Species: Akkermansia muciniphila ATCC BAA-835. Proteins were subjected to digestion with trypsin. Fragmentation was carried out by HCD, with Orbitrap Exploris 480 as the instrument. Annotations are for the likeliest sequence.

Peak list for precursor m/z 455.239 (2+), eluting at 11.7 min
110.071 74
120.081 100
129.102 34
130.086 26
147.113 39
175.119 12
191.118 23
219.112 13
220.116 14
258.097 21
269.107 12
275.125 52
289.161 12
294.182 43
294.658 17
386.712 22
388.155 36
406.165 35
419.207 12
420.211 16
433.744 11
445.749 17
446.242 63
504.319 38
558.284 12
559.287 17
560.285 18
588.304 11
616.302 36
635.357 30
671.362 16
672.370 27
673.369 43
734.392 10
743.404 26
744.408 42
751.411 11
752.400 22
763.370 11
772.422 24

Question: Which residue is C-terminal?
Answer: Lysine, K.

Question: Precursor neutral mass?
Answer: 908.463 Da, found by subtracting 1.00728 from the m/z and multiplying the difference by 2.

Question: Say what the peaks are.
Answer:
110.071: imm(H)
120.081: imm(F)
129.102: y1-H2O
130.086: y1-NH3
147.113: y1
269.107: internal-HM
275.125: b2
294.182: y2
386.712: y6++
388.155: b3-H2O
406.165: b3
504.319: y4
588.304: a5
616.302: b5
635.357: y5
763.370: b6
772.422: y6

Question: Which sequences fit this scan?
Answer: HHMPIFK - 90%

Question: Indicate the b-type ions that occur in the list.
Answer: b2, b3, b5 and b6.

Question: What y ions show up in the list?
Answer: y1, y2, y4, y5 and y6.